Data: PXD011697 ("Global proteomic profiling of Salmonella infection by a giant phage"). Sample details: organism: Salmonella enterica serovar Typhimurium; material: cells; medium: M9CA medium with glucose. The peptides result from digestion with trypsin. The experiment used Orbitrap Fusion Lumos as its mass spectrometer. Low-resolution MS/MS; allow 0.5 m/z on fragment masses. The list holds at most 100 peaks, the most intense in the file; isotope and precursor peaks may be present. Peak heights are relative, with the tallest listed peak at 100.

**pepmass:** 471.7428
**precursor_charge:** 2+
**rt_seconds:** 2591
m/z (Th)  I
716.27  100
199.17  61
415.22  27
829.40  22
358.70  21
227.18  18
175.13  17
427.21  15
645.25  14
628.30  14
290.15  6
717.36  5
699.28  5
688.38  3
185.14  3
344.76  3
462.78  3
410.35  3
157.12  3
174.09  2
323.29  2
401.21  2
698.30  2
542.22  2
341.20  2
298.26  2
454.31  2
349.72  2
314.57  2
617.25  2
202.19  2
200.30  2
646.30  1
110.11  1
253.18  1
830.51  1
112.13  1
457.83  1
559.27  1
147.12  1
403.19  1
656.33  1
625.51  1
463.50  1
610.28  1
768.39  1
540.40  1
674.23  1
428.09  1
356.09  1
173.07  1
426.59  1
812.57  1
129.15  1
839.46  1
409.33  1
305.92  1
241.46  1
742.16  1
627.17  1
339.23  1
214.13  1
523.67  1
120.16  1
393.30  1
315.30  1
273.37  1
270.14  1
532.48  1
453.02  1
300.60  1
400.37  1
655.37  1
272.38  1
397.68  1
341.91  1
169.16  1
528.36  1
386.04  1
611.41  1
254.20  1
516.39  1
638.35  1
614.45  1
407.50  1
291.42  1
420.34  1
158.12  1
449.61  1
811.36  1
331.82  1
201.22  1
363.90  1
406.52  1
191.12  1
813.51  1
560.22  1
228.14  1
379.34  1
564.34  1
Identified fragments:
- y1, 175.13
- y2, 290.15
- y3, 427.21
- y4, 645.25
- y4^2, 323.29
- y5, 716.27
- y5^2, 358.70
- y6, 829.40
- y6^2, 415.22
- b2, 227.18
- y1-H2O, 157.12
- y4-NH3, 628.30
- y5-NH3, 699.28
- a2, 199.17
- precursor-H2O^2, 462.78
- y3 iso1, 428.09
- y4 iso1, 646.30
- y5 iso1, 717.36
- y6 iso1, 830.51
Match: LLAW[+31.9898]HDR
Confidence: 0.90
Competing matches: none
Chemical formula: C42H63N13O12; Intensity explained: 80%; Backbone bonds with an ion: 6 of 6; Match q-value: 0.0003; Neutral mass: 941.471 Da; Order not shown by the fragments: none